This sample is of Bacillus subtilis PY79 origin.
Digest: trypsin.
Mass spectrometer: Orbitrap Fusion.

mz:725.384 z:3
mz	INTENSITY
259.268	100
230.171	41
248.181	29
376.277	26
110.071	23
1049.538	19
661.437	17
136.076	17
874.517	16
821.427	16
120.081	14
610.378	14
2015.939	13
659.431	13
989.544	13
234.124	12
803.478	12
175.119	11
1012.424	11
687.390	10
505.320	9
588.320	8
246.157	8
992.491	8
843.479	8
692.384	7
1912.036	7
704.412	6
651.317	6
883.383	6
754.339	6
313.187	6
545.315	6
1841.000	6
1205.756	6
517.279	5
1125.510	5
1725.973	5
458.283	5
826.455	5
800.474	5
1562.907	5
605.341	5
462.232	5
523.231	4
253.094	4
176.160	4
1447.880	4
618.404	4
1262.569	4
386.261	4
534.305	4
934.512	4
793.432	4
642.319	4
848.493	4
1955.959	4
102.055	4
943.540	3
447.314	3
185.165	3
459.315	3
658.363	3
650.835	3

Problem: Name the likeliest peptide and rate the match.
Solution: [TMT6plex]-VESFELDHNAVVAPYVR 0.99

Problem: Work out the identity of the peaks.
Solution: 102.055: immonium E; 110.071: immonium H; 120.081: immonium F; 136.076: immonium Y; 175.119: y1; 230.171: whole tag; 458.283: b2; 517.279: y4-17; 534.305: y4; 545.315: b3; 588.320: y5-17; 605.341: y5; 687.390: y6-17; 692.384: b4; 704.412: y6; 793.432: a5; 803.478: y7; 821.427: b5; 874.517: y8; 934.512: b6; 1049.538: b7